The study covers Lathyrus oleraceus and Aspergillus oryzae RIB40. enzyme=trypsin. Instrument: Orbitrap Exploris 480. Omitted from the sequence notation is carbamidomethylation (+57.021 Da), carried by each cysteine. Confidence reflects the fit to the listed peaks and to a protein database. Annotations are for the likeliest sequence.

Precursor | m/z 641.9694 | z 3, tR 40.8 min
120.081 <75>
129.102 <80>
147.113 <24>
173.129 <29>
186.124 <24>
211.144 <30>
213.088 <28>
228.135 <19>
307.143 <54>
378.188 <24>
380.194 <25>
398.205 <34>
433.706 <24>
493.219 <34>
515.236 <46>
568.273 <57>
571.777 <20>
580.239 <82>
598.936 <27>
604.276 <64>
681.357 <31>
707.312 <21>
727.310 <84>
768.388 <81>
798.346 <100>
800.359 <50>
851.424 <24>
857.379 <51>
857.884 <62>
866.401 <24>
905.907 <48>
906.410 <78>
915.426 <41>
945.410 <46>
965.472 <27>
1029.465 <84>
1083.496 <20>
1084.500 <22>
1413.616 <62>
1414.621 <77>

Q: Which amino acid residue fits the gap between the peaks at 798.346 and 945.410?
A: The gap is 147.064, which matches phenylalanine (F), residue mass 147.068.

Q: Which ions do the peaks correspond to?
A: {"immonium F": 120.08, "y1-H2O": 129.10, "y1": 147.11, "b2": 211.14, "y2": 307.14, "internal PDGK": 398.21, "y5": 580.24, "y12^2": 707.31, "y6": 727.31, "y7": 798.35, "b8": 851.42, "y15^2": 857.38, "y15^2 M+1": 857.88, "y16^2": 905.91, "y16^2 M+1": 906.41, "y8": 945.41, "y12": 1413.62, "y12 M+1": 1414.62}

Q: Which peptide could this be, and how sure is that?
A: {"IPDGKPENQFAFSGECK": "99%"}
Likely also present: AAINM(ox)SLGGGYSK/2 at m/z 642.82, with y6 568.27, b6 604.28, y7 681.36, y8 768.39, y9 915.43, y10 1029.47